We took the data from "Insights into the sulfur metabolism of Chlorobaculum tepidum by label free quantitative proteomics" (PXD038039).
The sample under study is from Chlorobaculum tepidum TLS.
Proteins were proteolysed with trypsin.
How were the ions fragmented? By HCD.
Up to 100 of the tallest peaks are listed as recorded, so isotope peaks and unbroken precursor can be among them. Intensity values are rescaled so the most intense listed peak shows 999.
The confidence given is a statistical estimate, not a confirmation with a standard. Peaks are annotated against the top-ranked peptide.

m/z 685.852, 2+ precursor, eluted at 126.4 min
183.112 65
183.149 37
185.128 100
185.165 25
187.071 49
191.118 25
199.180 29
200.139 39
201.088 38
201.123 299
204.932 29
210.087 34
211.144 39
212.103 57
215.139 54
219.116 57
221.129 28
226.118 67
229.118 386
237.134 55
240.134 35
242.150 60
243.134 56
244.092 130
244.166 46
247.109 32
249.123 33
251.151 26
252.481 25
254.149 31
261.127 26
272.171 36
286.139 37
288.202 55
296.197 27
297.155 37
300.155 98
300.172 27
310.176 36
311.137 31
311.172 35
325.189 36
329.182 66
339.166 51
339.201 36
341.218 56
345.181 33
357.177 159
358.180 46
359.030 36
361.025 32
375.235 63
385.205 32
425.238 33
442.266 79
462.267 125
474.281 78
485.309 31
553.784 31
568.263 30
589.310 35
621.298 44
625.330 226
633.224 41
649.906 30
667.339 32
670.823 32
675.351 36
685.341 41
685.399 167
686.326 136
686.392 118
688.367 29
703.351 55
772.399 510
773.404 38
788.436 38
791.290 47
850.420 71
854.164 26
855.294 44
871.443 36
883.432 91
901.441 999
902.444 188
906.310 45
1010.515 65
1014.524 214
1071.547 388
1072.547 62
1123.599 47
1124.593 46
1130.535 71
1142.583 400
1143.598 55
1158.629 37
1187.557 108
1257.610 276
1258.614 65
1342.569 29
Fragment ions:
y2 +LR	288.202
y3 +S	375.235
y4 +S	462.267
y5 +Y	625.330
y6 +F	772.399
y7 +E	901.441
y8 +I	1014.524
y9 +G	1071.547
y10 +A	1142.583
y11 +D	1257.610
b2 +ID	229.118
b3 +A	300.155
b4 +G	357.177
y7-H2O	883.432
b4-H2O	339.166
a2	201.123
a4	329.182
int(DA)	187.071
int(IE-CO)	215.139
int(AGI)	242.150
int(IE)	243.134
int(DAG)	244.092
int(FY)	311.137
b4 iso1	358.180
y6 iso1	773.404
y7 iso1	902.444
y9 iso1	1072.547
y11 iso1	1258.614
Match: IDAGIEFYSSLR
Confidence: firm, 99%
PTMs: none; Formula: C62H95N15O20; Organism: Chlorobaculum tepidum; Measured neutral mass: 1369.689 Da; Residues whose order the peaks leave open: L11-R12